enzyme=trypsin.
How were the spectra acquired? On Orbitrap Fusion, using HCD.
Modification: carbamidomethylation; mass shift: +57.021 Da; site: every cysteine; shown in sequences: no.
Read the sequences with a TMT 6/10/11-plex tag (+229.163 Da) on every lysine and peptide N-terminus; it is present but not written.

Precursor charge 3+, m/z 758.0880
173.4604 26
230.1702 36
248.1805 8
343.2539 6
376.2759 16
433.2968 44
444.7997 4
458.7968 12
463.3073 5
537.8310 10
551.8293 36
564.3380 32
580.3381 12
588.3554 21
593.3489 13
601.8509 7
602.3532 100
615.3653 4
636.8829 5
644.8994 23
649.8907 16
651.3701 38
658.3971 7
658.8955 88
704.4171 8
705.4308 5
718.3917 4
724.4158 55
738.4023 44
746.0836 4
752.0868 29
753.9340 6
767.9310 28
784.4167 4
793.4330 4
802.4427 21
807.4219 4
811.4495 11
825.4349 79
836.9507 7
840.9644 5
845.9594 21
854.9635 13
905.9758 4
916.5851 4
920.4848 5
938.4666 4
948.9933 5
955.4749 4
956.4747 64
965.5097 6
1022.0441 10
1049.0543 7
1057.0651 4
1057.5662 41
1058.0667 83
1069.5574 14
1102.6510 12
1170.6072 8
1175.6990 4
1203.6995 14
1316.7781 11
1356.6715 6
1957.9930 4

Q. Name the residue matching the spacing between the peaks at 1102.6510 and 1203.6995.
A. The two peaks differ by 101.0485; this matches threonine (T), residue mass 101.0477.

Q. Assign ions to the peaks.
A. 230.17 [intact tag], 343.25 [b1], 376.28 [y1], 433.30 [y2], 458.80 [b4^2+], 551.83 [b6^2+], 564.34 [y3], 593.35 [b7-18^2+], 602.35 [b7^2+], 649.89 [b8-18^2+], 651.37 [y4], 658.90 [b8^2+], 724.42 [b9^2+], 738.40 [y5], 752.09 [precursor-18^3+], 767.93 [b10^2+], 802.44 [b11-18^2+], 807.42 [y6-18], 811.45 [b11^2+], 825.43 [y6], 845.96 [b12-18^2+], 854.96 [b12^2+], 916.59 [b4], 920.48 [b13^2+], 938.47 [y7-18], 948.99 [b14^2+], 956.47 [y7], 965.51 [y14^2+], 1069.56 [y8], 1102.65 [b6], 1170.61 [y9], 1175.70 [a7], 1203.70 [b7], 1316.78 [b8], 1356.67 [y11]

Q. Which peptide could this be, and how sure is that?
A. LKSEGETIMSSSMGK [99%]

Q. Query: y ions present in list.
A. y1, y2, y3, y4, y5, y6, y7, y8, y9, y11 and y14.

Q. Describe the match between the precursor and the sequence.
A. Taking 758.0880 as the calculated m/z, the error equals -0.1 ppm.